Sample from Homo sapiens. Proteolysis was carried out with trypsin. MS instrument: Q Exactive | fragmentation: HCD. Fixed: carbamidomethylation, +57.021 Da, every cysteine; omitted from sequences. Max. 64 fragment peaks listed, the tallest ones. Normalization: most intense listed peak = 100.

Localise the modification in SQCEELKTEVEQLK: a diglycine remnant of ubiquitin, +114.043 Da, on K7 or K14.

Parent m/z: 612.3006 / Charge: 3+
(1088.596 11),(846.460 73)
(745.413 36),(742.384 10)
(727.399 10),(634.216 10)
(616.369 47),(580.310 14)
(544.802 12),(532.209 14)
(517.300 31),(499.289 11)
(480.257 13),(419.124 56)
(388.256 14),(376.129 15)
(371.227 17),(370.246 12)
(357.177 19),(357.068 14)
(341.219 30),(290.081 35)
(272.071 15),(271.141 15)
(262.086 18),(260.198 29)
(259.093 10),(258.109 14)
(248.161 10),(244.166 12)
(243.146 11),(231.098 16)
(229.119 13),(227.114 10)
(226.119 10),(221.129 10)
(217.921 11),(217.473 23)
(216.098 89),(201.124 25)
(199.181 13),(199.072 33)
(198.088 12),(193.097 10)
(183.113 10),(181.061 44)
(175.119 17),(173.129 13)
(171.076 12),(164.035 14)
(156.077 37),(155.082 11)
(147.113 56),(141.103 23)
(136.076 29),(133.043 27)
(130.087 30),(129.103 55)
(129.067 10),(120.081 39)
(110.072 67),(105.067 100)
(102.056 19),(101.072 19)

The modification lies on K7, hence SQCEELK[GG]TEVEQLK. The site that agrees with y(1) at 147.113, y(5) at 616.369 and y(7) at 846.460 is K7 and not K14.

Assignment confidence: very strong, 99%
Interpreted peaks: 147.113 y(1) | 260.198 y(2) | 388.256 y(3) | 517.300 y(4) | 616.369 y(5) | 745.413 y(6) | 846.460 y(7) | 1088.596 y(8) | 544.802 y(8)^2+ | 216.098 b(2) | 376.129 b(3) | 634.216 b(5) | 129.103 y(1)-H2O | 130.087 y(1)-NH3 | 370.246 y(3)-H2O | 371.227 y(3)-NH3 | 499.289 y(4)-H2O | 727.399 y(6)-H2O | 198.088 b(2)-H2O | 199.072 b(2)-NH3 | 357.177 int. VEQ | 419.124 int. CEE | 532.209 int. CEEL | 101.072 imm(Q) | 102.056 imm(E) | 133.043 imm(C(cam))